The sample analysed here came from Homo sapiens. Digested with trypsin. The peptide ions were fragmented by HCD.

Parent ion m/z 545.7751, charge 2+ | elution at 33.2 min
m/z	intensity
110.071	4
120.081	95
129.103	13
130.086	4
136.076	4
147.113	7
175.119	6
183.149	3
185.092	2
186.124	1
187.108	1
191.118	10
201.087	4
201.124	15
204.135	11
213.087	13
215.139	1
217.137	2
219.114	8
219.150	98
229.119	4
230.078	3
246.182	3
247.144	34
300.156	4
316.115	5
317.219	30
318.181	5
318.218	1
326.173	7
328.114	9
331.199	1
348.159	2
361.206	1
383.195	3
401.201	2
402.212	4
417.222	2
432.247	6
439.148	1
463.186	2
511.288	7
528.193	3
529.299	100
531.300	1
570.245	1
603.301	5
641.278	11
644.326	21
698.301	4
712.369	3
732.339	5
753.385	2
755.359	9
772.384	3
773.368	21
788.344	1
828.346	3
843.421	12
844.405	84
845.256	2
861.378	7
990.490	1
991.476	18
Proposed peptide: VFAQ(deam)DPDLGK
Estimated confidence: almost certain
Modifications: deamidation on Q4 | Molecular formula: C49H75N11O17 | Calculated mass: 1089.5342 Da | Error: +1.3 ppm | Protein: Protocadherin alpha-C1 (PCDHAC1, Q9H158) | Protein positions: 467-476
Peak assignments:
120.081: immonium F
129.103: y1-H2O
130.086: y1-NH3
147.113: y1
185.092: int DP-CO
186.124: y2-H2O
187.108: y2-NH3
191.118: int FA-CO
201.087: int AQ(deam)
201.124: int DL-CO
204.135: y2
213.087: int DP
219.114: int FA
219.150: a2
229.119: int DL
247.144: b2
316.115: int AQ(deam)D
317.219: y3
318.181: b3
326.173: int PDL
328.114: int DPD
348.159: int FAQ(deam)
383.195: int PDLG
432.247: y4
463.186: int FAQ(deam)D
511.288: y5-H2O
529.299: y5
644.326: y6
755.359: y7-H2O
773.368: y7
844.405: y8
991.476: y9